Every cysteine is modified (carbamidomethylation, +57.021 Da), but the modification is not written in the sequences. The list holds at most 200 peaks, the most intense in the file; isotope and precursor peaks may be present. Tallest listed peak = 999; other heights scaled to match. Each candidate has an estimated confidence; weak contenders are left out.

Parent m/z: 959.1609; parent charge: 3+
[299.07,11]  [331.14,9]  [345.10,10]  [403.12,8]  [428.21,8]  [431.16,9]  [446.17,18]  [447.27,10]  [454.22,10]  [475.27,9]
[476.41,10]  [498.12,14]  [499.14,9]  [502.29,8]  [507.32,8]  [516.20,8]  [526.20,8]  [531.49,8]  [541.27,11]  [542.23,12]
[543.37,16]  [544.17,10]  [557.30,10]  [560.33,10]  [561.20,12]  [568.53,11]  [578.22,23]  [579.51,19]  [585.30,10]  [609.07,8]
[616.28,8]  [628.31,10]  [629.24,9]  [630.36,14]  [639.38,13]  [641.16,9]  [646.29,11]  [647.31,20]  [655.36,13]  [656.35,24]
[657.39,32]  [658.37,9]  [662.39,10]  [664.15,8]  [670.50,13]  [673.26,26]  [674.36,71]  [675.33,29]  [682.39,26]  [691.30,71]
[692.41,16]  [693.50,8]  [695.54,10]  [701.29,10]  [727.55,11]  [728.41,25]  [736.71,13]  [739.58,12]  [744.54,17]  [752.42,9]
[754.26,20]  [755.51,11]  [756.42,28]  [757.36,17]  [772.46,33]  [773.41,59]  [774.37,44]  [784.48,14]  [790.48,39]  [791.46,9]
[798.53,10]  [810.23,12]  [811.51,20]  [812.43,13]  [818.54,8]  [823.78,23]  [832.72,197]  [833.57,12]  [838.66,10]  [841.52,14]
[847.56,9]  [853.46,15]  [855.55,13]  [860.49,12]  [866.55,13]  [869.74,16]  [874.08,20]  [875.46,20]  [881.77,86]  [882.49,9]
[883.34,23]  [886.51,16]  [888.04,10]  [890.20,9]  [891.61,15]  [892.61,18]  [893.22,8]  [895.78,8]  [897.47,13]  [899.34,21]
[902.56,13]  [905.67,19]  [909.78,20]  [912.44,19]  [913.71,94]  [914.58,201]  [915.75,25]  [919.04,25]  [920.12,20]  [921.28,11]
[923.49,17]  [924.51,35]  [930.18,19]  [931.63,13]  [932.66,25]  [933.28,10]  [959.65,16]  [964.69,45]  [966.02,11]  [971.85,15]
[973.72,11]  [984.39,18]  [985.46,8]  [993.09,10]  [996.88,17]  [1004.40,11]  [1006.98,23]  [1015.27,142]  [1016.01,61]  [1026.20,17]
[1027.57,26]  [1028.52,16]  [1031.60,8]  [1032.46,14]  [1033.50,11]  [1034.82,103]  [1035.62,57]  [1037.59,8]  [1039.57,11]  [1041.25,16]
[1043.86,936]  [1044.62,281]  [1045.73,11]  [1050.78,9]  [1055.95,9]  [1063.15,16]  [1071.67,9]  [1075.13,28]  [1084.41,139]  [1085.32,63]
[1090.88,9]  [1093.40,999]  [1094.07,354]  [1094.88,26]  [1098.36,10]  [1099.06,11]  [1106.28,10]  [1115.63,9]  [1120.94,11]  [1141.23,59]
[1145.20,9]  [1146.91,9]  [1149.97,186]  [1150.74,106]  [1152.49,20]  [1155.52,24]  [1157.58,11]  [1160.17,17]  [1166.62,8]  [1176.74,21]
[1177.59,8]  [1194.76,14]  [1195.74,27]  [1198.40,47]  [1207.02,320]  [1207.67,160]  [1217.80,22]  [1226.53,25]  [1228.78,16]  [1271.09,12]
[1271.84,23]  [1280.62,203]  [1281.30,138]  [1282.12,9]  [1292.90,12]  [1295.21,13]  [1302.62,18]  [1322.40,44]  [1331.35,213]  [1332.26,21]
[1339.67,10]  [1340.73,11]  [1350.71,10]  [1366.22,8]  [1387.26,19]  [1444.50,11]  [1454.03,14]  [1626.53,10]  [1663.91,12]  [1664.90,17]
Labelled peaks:
mz,ion
1093.40,y20++
1043.86,y19++
1207.02,y22++
1280.62,y23++
832.72,y15++
1149.97,y21++
1015.27,y18++
1084.41,y20-H2O++ or y20-NH3++
1034.82,y19-H2O++
913.71,y16++
691.30,b6+
674.36,b6-NH3+
773.41,b7-NH3+
964.69,y17++
790.48,b7+
772.46,b7-H2O+
675.33,b6-NH3+ isotope
682.39,y6+
1027.57,y9+
673.26,b6-H2O+
1226.53,y11+
1155.52,y10+
578.22,b5+
811.51,y7+
1028.52,y9+ isotope
692.41,b6+ isotope
812.43,y7+ isotope
791.46,b7+ isotope
Candidates:
1) NTTFNIVGTTYPINLAKDTEFSTISK (prob. 99%)
PTMs: none
Chemical formula: C129H203N31O43
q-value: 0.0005
Protein match: Gamma-aminobutyric acid receptor subunit alpha-3 (Gabra3, P26049)
Location: 392-417

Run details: Species in the dataset: Mus musculus and Rattus norvegicus. Recorded for this sample: material: brain membrane fraction; treatment: affinity purification with anti-GBRA1; method: Orbitrap Elite, CID top10. Enzyme used for proteolysis: trypsin. Fragment masses are of low resolution, good to about 0.5 m/z.